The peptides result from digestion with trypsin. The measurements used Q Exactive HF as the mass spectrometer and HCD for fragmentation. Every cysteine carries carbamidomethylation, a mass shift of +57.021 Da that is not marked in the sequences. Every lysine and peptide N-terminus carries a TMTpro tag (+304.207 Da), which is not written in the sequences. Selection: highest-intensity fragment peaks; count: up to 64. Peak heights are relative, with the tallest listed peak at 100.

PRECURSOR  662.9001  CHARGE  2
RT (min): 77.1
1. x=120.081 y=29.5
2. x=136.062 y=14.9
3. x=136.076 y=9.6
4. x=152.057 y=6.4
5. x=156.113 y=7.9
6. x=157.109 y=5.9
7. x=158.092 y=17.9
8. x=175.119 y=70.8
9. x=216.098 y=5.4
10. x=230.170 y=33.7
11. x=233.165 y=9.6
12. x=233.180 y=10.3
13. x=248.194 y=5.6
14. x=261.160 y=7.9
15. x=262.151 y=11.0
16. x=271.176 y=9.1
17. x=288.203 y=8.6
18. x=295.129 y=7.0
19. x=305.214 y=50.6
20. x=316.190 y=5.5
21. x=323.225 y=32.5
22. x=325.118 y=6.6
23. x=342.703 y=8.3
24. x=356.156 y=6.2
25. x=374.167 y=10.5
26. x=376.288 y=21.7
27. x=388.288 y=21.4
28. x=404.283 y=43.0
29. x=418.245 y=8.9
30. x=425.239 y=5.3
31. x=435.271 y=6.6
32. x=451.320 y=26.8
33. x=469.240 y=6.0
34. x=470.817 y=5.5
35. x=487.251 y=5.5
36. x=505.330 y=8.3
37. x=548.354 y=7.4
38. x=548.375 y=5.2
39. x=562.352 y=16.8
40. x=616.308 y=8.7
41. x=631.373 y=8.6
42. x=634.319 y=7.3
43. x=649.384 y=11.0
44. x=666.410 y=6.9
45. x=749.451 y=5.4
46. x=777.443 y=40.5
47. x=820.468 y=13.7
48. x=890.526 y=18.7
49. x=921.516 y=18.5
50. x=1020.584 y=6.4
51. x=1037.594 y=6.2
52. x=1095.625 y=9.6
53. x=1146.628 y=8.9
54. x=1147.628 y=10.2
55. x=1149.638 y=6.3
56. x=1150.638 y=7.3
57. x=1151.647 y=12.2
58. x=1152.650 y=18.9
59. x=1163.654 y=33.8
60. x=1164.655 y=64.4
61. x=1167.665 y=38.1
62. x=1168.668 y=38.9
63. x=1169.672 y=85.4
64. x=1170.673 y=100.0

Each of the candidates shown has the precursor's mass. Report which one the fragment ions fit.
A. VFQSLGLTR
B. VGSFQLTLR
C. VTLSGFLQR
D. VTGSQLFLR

Option D. Compare the matched b and y ions: 3 for A, 5 for B, 5 for C and 13 for D.

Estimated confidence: 99%
Assignments: immonium F at 120.08, y1-H2O+ at 157.11, y1-NH3+ at 158.09, y1+ at 175.12, y2-NH3+ at 271.18, y2+ at 288.20, cleaved tag at 305.21, internal-TGSQ at 374.17, a1+ at 376.29, b1+ at 404.28, y3-NH3+ at 418.25, y3+ at 435.27, b2+ at 505.33, y4+ at 548.35, b3+ at 562.35, b4-H2O+ at 631.37, b4+ at 649.38, a5+ at 749.45, b5+ at 777.44, y7+ at 820.47, b6+ at 890.53, y8+ at 921.52, b7+ at 1037.59